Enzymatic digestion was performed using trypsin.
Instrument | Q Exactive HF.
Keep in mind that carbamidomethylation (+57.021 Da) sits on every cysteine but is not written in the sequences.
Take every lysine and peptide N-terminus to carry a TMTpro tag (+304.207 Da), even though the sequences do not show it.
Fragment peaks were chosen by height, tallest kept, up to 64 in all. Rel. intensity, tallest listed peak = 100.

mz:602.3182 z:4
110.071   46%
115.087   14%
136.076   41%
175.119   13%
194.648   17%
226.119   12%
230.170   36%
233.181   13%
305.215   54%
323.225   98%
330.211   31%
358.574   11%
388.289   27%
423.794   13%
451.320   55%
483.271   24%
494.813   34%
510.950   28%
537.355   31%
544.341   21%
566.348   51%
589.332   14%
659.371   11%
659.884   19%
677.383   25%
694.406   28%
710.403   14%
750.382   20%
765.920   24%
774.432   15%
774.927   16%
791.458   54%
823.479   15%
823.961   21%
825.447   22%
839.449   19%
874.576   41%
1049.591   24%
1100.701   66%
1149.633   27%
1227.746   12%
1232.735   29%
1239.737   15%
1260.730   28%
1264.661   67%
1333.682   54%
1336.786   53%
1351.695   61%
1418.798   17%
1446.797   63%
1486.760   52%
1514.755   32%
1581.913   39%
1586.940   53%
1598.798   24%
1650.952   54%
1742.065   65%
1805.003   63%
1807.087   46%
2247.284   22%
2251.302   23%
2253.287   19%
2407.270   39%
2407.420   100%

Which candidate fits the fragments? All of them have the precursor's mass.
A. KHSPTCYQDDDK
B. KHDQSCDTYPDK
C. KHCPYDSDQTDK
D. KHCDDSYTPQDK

D.

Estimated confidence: near certain, 99%
Peak labels: 110.071 immonium H | 136.076 immonium Y | 305.215 whole tag | 451.320 y1 | 566.348 y2 | 677.383 y3-NH3 | 694.406 y3 | 774.432 y4-NH3 | 791.458 y4 | 874.576 b2 | 1149.633 b4 | 1264.661 b5 | 1333.682 b6-H2O | 1351.695 b6 | 1486.760 a7 | 1514.755 b7